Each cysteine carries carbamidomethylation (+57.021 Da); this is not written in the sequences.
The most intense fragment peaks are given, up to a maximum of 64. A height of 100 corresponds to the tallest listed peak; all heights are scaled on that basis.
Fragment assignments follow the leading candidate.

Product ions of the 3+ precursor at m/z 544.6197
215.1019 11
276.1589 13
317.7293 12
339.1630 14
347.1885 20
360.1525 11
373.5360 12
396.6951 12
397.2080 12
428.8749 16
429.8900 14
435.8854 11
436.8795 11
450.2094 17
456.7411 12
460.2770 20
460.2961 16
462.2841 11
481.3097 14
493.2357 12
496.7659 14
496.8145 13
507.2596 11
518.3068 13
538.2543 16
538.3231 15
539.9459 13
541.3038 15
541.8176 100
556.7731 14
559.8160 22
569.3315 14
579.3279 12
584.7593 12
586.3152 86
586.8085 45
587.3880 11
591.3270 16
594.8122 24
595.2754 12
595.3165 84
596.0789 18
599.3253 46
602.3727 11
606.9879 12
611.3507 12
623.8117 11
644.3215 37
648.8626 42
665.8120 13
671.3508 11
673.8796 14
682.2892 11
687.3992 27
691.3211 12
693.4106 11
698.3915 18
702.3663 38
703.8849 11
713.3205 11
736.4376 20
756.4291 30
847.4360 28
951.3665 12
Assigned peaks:
- y10-H2O(2+), 586.32
- y10(2+), 595.32
- y10-NH3(2+), 586.81
- y12(2+), 702.37
- y11-NH3(2+), 644.32
- y7, 847.44
- y6, 687.40
- y3, 347.19
- y4, 460.28
- b5-H2O, 538.25
- y2, 276.16
Match: EVVDP(ox)TKCNLLAEK, moderate

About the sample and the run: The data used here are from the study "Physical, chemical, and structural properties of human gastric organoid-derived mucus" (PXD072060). Species in the dataset: Homo sapiens and Sus scrofa domesticus. Sample conditions: material: bioengineered gastric mucus (organoid air-liquid interface monolayer); strain: gastric organoid. Protease for the digest: trypsin. Recorded on Bruker Daltonics timsTOF series.